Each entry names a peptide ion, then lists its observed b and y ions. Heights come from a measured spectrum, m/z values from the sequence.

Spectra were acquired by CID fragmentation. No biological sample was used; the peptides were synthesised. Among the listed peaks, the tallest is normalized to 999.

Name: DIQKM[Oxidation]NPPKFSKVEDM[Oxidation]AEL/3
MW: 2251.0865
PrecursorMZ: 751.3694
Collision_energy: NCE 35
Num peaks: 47
229.118 57 b2
243.140 133 b4^2
261.145 31 y2
332.182 31 y3
357.177 98 b3
422.205 16 b7^2
470.731 29 b8^2
479.217 132 y4
485.272 62 b4
519.245 41 y9^2
534.779 52 b9^2
594.244 96 y5
608.313 181 b10^2
632.307 232 b5
651.829 86 b11^2
656.826 220 y11^2
705.353 112 y12^2
715.877 375 b12^2
723.287 147 y6
753.879 13 y13^2
765.411 353 b13^2
810.901 77 y14^2
822.355 73 y7
829.932 418 b14^2
843.403 144 b7
884.418 379 y15^2
887.446 999 b15^2
940.456 41 b8
948.466 359 y16^2
950.450 67 y8
960.963 413 b16^2
996.482 745 b17^2
1012.495 288 y17^2
1037.482 132 y9
1061.003 589 b18^2
1068.551 55 b9
1184.550 121 y10
1215.619 22 b10
1302.651 23 b11
1312.645 34 y11
1409.698 21 y12
1430.746 9 b12
1506.751 10 y13
1529.814 9 b13
1620.794 6 y14
1658.857 1 b14
1767.829 4 y15

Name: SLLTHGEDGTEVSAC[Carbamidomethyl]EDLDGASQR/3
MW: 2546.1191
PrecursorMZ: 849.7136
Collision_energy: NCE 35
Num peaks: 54
303.178 47 y2
305.171 3 b6^2
314.207 6 b3
317.151 3 y6^2
390.210 422 y3
415.255 9 b4
427.206 22 b8^2
431.207 7 y8^2
461.247 107 y4
506.241 11 b10^2
518.268 462 y5
552.314 23 b5
570.762 77 b11^2
609.336 8 b6
611.262 107 y11^2
620.296 116 b12^2
633.295 478 y6
654.778 231 y12^2
663.812 94 b13^2
699.331 75 b14^2
704.312 99 y13^2
738.378 45 b7
746.379 149 y7
768.833 49 y14^2
779.346 81 b15^2
819.357 35 y15^2
853.405 22 b8
861.406 228 y8
901.381 207 b17^2
905.381 40 y17^2
957.923 388 b18^2
969.903 8 y18^2
990.449 183 y9
998.413 14 y19^2
1011.474 66 b10
1043.947 164 b20^2
1066.943 28 y20^2
1079.466 999 b21^2
1117.467 8 y21^2
1122.982 126 b22^2
1140.517 161 b11
1150.479 363 y10
1174.009 30 y22^2
1187.011 213 b23^2
1221.516 127 y11
1230.551 2 y23^2
1239.585 260 b12
1308.548 169 y12
1326.617 82 b13
1397.654 107 b14
1407.617 8 y13
1536.659 2 y14
1557.685 17 b15
1801.755 2 b17

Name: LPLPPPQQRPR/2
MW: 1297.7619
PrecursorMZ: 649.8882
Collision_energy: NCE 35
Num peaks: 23
211.144 33 b2
272.172 45 y2
324.228 29 b3
391.225 70 y6^2
421.281 28 b4
428.273 10 y3
439.751 138 y7^2
488.278 999 y8^2
518.334 18 b5
544.820 168 y9^2
556.331 40 y4
593.346 133 y10^2
615.386 27 b6
684.390 4 y5
743.445 14 b7
781.443 57 y6
871.504 4 b8
878.495 158 y7
975.548 204 y8
1027.605 49 b9
1088.632 44 y9
1124.657 12 b10
1185.685 3 y10

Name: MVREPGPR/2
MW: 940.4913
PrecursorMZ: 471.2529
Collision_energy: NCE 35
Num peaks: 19
175.119 54 y1
231.116 31 b2
272.172 46 y2
278.148 1 y5^2
307.160 4 b5^2
329.193 22 y3
335.671 17 b6^2
356.198 33 y6^2
384.197 22 b7^2
387.217 128 b3
405.733 50 y7^2
426.246 999 y4
516.260 601 b4
555.289 111 y5
613.313 20 b5
670.334 91 b6
711.390 12 y6
767.387 56 b7
810.458 1 y7

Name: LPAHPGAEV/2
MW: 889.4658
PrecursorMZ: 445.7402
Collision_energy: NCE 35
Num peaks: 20
211.144 65 b2
247.129 18 y2
282.181 23 b3
287.161 3 b6^2
305.153 1 y6^2
318.166 7 y3
322.679 22 b7^2
340.672 6 y7^2
375.187 5 y4
387.201 569 b8^2
389.198 999 y8^2
419.240 320 b4
472.240 437 y5
516.293 9 b5
573.314 24 b6
609.299 43 y6
644.352 124 b7
680.336 228 y7
773.394 235 b8
777.389 300 y8

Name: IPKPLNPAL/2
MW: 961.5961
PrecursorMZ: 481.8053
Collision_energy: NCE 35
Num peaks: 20
203.139 21 y2
211.144 34 b2
275.192 3 b5^2
300.192 186 y3
332.213 22 b6^2
339.239 50 b3
376.737 8 y7^2
380.739 124 b7^2
414.235 43 y4
416.258 999 b8^2
425.263 889 y8^2
436.292 54 b4
527.319 2 y5
549.376 28 b5
624.372 69 y6
663.419 198 b6
752.466 92 y7
760.472 11 b7
831.509 70 b8
849.519 101 y8

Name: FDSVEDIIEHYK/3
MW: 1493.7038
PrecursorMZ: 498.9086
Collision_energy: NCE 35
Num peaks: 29
147.113 6 y1
224.121 7 y3^2
263.103 192 b2
288.642 12 y4^2
310.176 36 y2
345.184 76 y5^2
350.135 22 b3
401.727 55 y6^2
447.235 38 y3
449.203 53 b4
459.240 57 y7^2
523.761 132 y8^2
573.295 135 y9^2
576.278 130 y4
578.246 23 b5
593.275 56 b10^2
616.812 999 y10^2
674.325 862 y11^2
674.806 862 b11^2
689.362 168 y5
693.273 72 b6
802.446 21 y6
806.357 34 b7
917.473 27 y7
919.441 5 b8
1046.515 20 y8
1048.483 5 b9
1145.584 1 y9
1185.542 1 b10

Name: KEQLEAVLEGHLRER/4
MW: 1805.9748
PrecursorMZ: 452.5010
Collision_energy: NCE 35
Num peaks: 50
175.119 25 y1
230.635 1 y3^2
237.473 1 y5^3
250.147 2 b4^2
256.481 2 y6^3
258.145 9 b2
287.177 8 y4^2
299.495 4 y7^3
304.162 4 y2
314.669 70 b5^2
337.189 253 y8^3
350.187 99 b6^2
355.706 27 y5^2
370.212 215 y9^3
384.217 373 y6^2
386.203 54 b3
393.891 158 y10^3
399.721 82 b7^2
412.219 3 b11^3
448.738 4 y7^2
456.263 1 b8^2
460.263 2 y3
474.600 12 y12^3
499.287 114 b4
501.947 2 b13^3
505.281 999 y8^2
517.286 5 y13^3
520.785 28 b9^2
544.962 10 b14^3
549.295 8 b10^2
554.815 417 y9^2
560.301 16 y14^3
573.347 5 y4
590.333 318 y10^2
617.825 3 b11^2
628.330 129 b5
654.855 55 y11^2
674.367 1 b12^2
699.367 307 b6
710.406 1 y5
711.397 6 y12^2
752.418 1 b13^2
767.427 1 y6
775.426 2 y13^2
798.436 132 b7
896.470 1 y7
911.520 7 b8
1009.554 1 y8
1040.562 1 b9
1108.622 1 y9

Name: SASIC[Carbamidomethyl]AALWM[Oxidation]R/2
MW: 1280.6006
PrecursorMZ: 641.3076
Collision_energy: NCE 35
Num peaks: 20
246.108 45 b3
322.154 262 y2
359.193 71 b4
382.200 8 y6^2
462.215 176 y7^2
508.234 999 y3
518.757 345 y8^2
519.223 345 b5
562.273 517 y9^2
590.260 101 b6
621.318 720 y4
661.297 100 b7
692.355 501 y5
763.392 440 y6
774.381 235 b8
923.423 955 y7
960.461 120 b9
1036.507 82 y8
1107.496 109 b10
1123.539 55 y9

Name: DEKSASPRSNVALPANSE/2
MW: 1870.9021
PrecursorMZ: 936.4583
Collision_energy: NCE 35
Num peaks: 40
349.135 15 y3
373.172 4 b3
420.173 4 y4
460.204 8 b4
517.225 498 y5
531.241 15 b5
579.299 1 y11^2
586.289 2 b11^2
618.273 21 b6
621.807 7 b12^2
630.309 81 y6
671.341 1 y13^2
678.349 20 b13^2
701.346 15 y7
715.326 4 b7
726.876 17 b14^2
750.376 3 y15^2
762.394 57 b15^2
800.415 8 y8
814.424 66 y16^2
819.416 77 b16^2
862.932 74 b17^2
871.427 52 b8
878.945 180 y17^2
914.458 15 y9
958.459 7 b9
1001.490 3 y10
1072.502 18 b10
1157.591 7 y11
1171.570 95 b11
1242.607 141 b12
1254.644 117 y12
1341.676 71 y13
1355.691 999 b13
1412.713 29 y14
1452.744 2 b14
1499.745 61 y15
1523.781 12 b15
1627.840 2 y16
1637.824 1 b16

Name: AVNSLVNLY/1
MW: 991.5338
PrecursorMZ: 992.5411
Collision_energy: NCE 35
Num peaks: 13
285.156 1 b3
295.165 1 y2
372.188 5 b4
409.208 1 y3
485.272 59 b5
508.277 10 y4
584.340 145 b6
621.361 6 y5
698.383 88 b7
708.393 10 y6
811.467 999 b8
822.436 24 y7
921.504 2 y8

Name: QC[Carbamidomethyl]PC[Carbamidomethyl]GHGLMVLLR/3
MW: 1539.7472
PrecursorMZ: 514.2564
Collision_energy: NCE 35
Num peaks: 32
175.119 30 y1
201.147 16 y3^2
250.681 28 y4^2
288.203 54 y2
289.096 89 b2
316.202 31 y5^2
370.634 23 b6^2
386.149 31 b3
399.145 21 b7^2
401.254 153 y7^2
401.287 153 y3
455.687 20 b8^2
469.784 25 y8^2
498.295 236 y9^2
500.355 241 y4
521.207 6 b9^2
546.180 7 b4
570.741 20 b10^2
578.310 67 y10^2
603.201 22 b5
626.836 999 y11^2
627.283 819 b11^2
631.396 205 y5
683.825 23 b12^2
706.852 22 y12^2
740.260 9 b6
744.480 31 y6
797.282 5 b7
801.502 131 y7
938.560 3 y8
995.582 2 y9
1041.406 1 b9